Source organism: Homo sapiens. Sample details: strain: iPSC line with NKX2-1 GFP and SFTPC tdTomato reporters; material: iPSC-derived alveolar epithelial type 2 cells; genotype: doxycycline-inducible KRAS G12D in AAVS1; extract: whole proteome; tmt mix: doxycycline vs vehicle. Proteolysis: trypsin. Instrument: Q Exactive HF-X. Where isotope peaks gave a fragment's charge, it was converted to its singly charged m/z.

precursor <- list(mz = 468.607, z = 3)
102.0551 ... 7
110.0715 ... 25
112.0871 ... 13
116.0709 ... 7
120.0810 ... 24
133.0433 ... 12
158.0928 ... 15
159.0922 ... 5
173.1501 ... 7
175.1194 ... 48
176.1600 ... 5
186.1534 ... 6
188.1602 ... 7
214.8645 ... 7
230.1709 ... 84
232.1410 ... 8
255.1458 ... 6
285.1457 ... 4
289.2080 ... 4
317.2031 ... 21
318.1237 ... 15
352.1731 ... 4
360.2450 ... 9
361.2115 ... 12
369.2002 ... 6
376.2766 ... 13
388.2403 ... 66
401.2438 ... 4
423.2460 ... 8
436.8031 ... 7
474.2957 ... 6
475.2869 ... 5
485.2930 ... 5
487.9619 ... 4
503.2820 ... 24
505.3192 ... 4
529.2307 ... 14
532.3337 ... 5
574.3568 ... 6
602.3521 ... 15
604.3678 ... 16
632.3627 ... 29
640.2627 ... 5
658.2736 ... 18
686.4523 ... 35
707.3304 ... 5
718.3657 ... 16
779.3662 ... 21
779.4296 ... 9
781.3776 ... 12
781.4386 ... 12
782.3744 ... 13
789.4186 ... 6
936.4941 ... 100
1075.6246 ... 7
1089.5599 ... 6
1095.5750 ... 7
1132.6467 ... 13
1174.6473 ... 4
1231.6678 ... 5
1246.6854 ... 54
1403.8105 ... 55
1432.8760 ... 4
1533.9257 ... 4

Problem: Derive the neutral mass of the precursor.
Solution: Neutral mass = 3 × (m/z − 1.00728) = 1402.799 Da.

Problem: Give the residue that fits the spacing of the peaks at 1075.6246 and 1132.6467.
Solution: The gap equals 57.0221 and corresponds to glycine (G), which has a residue mass of 57.0215.

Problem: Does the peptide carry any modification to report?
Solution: Yes - a TMT 6/10/11-plex tag on the N-terminus and a TMT 6/10/11-plex tag on K5.

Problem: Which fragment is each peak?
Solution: 175.1194 is y1 +R; 686.4523 is y4 +K[TMT6plex]GP; 401.2438 is y5 2+ +D; 361.2115 is b1 +[TMT6plex]-M; 474.2957 is b2 +I; 718.3657 is b4 +ED; 1075.6246 is b5 +K[TMT6plex]; 1132.6467 is b6 +G; 158.0928 is y1-NH3; 255.1458 is y2-NH3; 1403.8105 is prec; 102.0551 is imm E; 112.0871 is imm R-NH3; 230.1709 is cleaved tag

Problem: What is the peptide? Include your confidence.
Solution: [TMT6plex]-MIEDK[TMT6plex]GPR
Assignment confidence: 0.99

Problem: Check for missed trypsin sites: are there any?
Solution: Cleavage did not occur after K5; the total is 1.

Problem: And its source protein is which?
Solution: DENN domain-containing protein 4C (DENND4C, Q5VZ89), residues 1 to 8; number of other genes with the same peptide: 1.